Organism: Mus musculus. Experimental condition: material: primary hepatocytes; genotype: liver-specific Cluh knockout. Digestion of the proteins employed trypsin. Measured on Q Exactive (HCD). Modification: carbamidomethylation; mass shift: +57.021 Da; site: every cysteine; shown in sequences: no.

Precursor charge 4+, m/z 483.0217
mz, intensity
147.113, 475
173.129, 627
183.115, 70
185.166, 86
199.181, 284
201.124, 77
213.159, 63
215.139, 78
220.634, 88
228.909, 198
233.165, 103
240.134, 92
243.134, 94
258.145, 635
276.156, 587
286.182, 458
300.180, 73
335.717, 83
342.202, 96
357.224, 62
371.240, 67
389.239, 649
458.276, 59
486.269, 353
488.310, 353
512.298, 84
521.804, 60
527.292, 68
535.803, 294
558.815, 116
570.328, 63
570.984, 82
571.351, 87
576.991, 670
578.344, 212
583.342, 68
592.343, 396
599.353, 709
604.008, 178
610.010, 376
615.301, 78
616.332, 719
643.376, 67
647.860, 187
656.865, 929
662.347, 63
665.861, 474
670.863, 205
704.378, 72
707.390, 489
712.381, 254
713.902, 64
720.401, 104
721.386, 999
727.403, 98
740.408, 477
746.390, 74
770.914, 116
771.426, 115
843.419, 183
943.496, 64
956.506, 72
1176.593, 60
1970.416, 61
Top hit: TVRELVDRTIEEVIEK
Confidence: 99%
Theoretical neutral mass: 1928.0579 Da | Error: -0.1 ppm | Backbone bonds with an ion: 14 of 15 | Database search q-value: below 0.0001 | Taxon: Mus musculus | Measured neutral mass: 1928.058 Da | Residues the ladder does not order: R8-T9
Marked peaks:
147.113: y1
276.156: y2
389.239: y3
488.310: y4
746.390: y6
558.815: y9 2+
616.332: y10 2+
665.861: y11 2+
576.991: y14 3+
610.010: y15 3+
201.124: b2
357.224: b3
486.269: b4
599.353: b5
300.180: b5 2+
535.803: b9 2+
592.343: b10 2+
656.865: b11 2+
721.386: b12 2+
770.914: b13 2+
258.145: y2-H2O
943.496: y8-NH3
713.902: y12-NH3 2+
183.115: b2-H2O
527.292: b9-NH3 2+
583.342: b10-H2O 2+
647.860: b11-H2O 2+
712.381: b12-H2O 2+
173.129: a2
458.276: a4
185.166: internal LV-CO
213.159: internal LV
215.139: internal TI
243.134: internal EL
342.202: internal ELV
371.240: internal RTI